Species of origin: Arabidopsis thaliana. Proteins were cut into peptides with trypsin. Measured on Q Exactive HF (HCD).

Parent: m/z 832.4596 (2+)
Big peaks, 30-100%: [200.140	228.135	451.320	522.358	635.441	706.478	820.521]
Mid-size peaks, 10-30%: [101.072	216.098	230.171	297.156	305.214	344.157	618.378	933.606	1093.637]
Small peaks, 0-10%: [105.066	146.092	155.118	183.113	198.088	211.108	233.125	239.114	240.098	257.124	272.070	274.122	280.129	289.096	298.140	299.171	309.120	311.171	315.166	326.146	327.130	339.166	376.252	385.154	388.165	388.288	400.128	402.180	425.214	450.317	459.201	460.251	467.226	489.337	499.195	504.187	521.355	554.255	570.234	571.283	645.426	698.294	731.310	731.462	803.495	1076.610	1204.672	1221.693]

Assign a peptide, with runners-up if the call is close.
NLSQQC[+57.0215]LNALAK[+304.2071] 99%

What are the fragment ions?
imm(Q) 101.07; int SQ-H2O 198.09; a2 200.14; b2-NH3 211.11; int SQ 216.10; b2 228.14; int QQ 257.12; int C[+57.0215]L 274.12; int QC[+57.0215] 289.10; b3-H2O 297.16; b3-NH3 298.14; int LNA 299.17; intact tag 305.21; b3 315.17; int SQQ-H2O 326.15; int SQQ 344.16; int C[+57.0215]LN 388.17; int QC[+57.0215]L 402.18; b4-H2O 425.21; y1 451.32; int C[+57.0215]LNA 459.20; int SQQC[+57.0215] 504.19; y2 522.36; b5-NH3 554.26; b5 571.28; y3 635.44; y4 706.48; b6 731.31; y5-NH3 803.50; y5 820.52; y6 933.61; y7-NH3 1076.61; y7 1093.64; y8-NH3 1204.67; y8 1221.69

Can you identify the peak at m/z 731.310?
Ion: b6. m/z: 731.310. Corresponds to the first 6 residues (NLSQQC), charge 1+.